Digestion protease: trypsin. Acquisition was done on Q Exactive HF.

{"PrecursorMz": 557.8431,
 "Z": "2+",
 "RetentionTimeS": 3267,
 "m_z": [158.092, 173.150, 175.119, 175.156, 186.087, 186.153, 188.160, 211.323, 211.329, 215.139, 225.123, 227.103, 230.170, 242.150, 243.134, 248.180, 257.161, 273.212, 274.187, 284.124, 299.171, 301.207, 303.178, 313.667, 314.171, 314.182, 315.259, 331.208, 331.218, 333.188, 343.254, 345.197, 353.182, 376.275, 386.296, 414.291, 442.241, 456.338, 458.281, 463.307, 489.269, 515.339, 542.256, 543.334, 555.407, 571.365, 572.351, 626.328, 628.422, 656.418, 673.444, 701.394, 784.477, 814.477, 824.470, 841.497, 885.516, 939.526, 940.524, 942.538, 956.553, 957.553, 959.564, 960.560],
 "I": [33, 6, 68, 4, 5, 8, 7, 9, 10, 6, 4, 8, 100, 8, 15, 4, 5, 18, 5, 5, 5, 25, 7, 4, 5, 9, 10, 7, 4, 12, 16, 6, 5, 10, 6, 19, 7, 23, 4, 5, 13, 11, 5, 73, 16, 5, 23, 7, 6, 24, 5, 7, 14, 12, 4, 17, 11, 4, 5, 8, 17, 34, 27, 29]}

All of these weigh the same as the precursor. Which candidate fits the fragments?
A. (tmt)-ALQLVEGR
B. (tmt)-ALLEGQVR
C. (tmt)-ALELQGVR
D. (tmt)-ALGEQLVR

Best fit: C
The matched b and y ions number 5 for A, 8 for B, 12 for C and 8 for D.

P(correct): 99%
Fragment annotation:
- y1, 175.119
- y2, 274.187
- y3, 331.208
- y5, 572.351
- y6, 701.394
- y7, 814.477
- b1, 301.207
- b2, 414.291
- b3, 543.334
- b4, 656.418
- b5, 784.477
- b6, 841.497
- y1-NH3, 158.092
- y2-NH3, 257.161
- y3-NH3, 314.182
- y4-NH3, 442.241
- b6-NH3, 824.470
- a1, 273.212
- a2, 386.296
- a3, 515.339
- a4, 628.422
- internal QG, 186.087
- internal LE-CO, 215.139
- internal LE-H2O, 225.123
- internal LQ, 242.150
- internal LE, 243.134
- internal LQG, 299.171
- intact tag, 230.170